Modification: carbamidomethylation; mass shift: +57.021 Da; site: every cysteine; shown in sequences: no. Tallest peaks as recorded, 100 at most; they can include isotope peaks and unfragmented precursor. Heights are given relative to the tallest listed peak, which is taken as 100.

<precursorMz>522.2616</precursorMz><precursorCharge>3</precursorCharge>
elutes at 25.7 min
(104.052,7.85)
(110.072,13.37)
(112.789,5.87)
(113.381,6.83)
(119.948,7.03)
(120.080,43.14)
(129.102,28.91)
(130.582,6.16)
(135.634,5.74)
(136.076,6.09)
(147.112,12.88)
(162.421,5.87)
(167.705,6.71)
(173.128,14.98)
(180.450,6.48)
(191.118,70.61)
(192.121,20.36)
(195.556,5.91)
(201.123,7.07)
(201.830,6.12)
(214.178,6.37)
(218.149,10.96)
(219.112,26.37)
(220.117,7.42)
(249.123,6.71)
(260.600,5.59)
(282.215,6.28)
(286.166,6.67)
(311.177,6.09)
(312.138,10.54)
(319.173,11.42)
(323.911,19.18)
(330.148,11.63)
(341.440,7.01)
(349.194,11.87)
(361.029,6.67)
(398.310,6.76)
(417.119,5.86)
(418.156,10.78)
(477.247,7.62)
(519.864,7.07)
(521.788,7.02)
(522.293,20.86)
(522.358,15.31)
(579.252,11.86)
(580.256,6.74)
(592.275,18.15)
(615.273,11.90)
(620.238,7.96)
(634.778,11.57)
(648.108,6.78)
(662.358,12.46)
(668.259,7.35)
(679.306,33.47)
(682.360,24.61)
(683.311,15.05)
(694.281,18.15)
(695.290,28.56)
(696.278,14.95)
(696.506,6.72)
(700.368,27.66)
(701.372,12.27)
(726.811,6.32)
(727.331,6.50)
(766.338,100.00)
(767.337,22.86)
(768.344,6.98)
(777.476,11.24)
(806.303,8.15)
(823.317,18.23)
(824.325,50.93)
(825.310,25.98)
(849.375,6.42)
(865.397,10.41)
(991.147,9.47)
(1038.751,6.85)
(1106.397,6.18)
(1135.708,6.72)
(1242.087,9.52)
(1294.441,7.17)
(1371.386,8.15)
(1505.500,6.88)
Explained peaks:
  766.338 y7
  679.306 y6
  129.102 y1-H2O
  700.368 b6
  682.360 b6-H2O
  767.337 y7 M+1
  592.275 y5
  147.112 y1
  701.372 b6 M+1
  330.148 internal PMT
  218.149 y2
  418.156 internal SSDQ
  312.138 internal PMT-H2O
  104.052 immonium M
  477.247 y4
  201.123 y2-NH3
  768.344 y7 M+2
Assignment: LKEPMTVSSDQMAK
How sure: almost certain
Mods: none | Chemical formula: C65H113N17O23S2 | Theoretical neutral mass: 1563.7637 Da | Precursor error: -0.4 ppm | Explained intensity: 31% | From protein: Carbonic anhydrase 3 (Ca3, P16015) | Neutral mass: 1563.763 Da

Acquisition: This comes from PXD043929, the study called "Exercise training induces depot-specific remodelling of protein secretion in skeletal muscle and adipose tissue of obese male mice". The sample was taken from Mus musculus. The proteins underwent trypsin digestion.